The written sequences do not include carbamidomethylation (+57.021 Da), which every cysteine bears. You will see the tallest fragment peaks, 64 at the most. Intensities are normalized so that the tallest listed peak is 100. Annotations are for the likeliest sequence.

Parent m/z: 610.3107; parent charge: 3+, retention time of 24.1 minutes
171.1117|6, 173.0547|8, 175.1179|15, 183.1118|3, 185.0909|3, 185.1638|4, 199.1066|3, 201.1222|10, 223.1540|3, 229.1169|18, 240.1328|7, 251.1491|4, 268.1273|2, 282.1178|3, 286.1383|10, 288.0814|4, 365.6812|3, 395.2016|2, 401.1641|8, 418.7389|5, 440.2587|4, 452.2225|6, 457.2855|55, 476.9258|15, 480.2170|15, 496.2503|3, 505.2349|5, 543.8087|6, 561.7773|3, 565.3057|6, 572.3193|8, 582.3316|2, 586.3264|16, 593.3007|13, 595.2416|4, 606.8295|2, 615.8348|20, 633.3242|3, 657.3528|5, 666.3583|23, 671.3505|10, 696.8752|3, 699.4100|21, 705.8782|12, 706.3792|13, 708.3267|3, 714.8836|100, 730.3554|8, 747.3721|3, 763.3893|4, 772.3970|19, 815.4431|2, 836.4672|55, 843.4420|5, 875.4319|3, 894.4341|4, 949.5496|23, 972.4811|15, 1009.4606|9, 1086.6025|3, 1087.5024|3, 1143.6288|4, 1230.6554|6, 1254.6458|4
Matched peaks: 714.8836 = y13²⁺; 457.2855 = y4; 836.4672 = y7; 949.5496 = y8; 666.3583 = y12²⁺; 699.4100 = y6; 615.8348 = y11²⁺; 772.3970 = y14²⁺; 229.1169 = DI internal; 586.3264 = y5; 175.1179 = y1; 480.2170 = PTSGH internal; 593.3007 = PTSGHI internal; 706.3792 = y13-H2O²⁺ isotope; 705.8782 = y13-H2O²⁺; 286.1383 = b3; 201.1222 = DI-CO internal; 173.0547 = b2; 572.3193 = y10²⁺; 401.1641 = b4; 1230.6554 = y11; 543.8087 = y9²⁺; 171.1117 = PT-CO internal; 657.3528 = y12-H2O²⁺; 418.7389 = y7²⁺; 1143.6288 = y10; 440.2587 = y4-NH3; 251.1491 = HI internal; 763.3893 = y14-H2O²⁺; 1086.6025 = y9; 199.1066 = PT internal; 282.1178 = SGH internal; 223.1540 = HI-CO internal; 606.8295 = y11-H2O²⁺; 268.1273 = b3-H2O; 395.2016 = SGHI internal
Top candidate: GDIDPTSGHIHLEPGKR
Conf.: 99%
PTMs: none; Elemental formula: C78H125N25O26; Calculated monoisotopic mass: 1827.9228 Da; Precursor error: -6.8 ppm; Bonds covered: 13 of 16; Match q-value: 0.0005; Measured neutral mass: 1827.910 Da; Cleavage: one end was not made by the enzyme

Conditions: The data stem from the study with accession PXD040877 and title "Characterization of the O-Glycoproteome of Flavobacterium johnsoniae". Sample species: Flavobacterium johnsoniae UW101. Conditions of this sample: strain: UW101; material: soluble fraction; extract: SDS-PAGE gel bands, trypsin digest. Protease: trypsin. Acquisition was done on Orbitrap Fusion Lumos.